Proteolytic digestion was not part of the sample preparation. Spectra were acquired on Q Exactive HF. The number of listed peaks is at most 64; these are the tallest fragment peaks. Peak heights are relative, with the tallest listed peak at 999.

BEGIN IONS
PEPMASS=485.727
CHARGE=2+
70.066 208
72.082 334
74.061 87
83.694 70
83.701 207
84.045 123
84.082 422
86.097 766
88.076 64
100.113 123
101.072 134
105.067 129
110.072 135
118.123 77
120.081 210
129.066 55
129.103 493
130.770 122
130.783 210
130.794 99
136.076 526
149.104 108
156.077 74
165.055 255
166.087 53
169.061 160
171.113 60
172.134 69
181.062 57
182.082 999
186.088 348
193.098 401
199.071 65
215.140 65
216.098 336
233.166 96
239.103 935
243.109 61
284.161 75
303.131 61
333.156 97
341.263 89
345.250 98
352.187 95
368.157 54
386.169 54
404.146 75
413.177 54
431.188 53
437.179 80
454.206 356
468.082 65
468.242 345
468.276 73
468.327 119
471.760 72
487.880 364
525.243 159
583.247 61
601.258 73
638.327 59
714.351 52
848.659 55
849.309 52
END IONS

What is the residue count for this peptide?
It has 9 residues.

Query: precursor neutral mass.
With 1.00728 as the proton mass, (m/z − 1.00728) × 2 = 969.439 Da.

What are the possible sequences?
SQSQSTLGY [confident]

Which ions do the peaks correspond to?
182.082 is y(1) +Y, 239.103 is y(2) +G, 352.187 is y(3) +L, 216.098 is b(2) +SQ, 303.131 is b(3) +S, 431.188 is b(4) +Q, 199.071 is b(2)-NH3, 413.177 is b(4)-H2O, 601.258 is b(6)-H2O, 74.061 is imm. T, 84.045 is imm. Q-NH3, 86.097 is imm. L/I, 101.072 is imm. Q, 136.076 is imm. Y

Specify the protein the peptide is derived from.
Cyclin-dependent kinase 19 (CDK19, Q9BWU1), residues 475 to 483.

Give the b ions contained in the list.
b2, b3 and b4.

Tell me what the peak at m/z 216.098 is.
What appears at m/z 216.098 is b(2), namely the first 2 residues (SQ), charge 1+.

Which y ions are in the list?
y1, y2 and y3.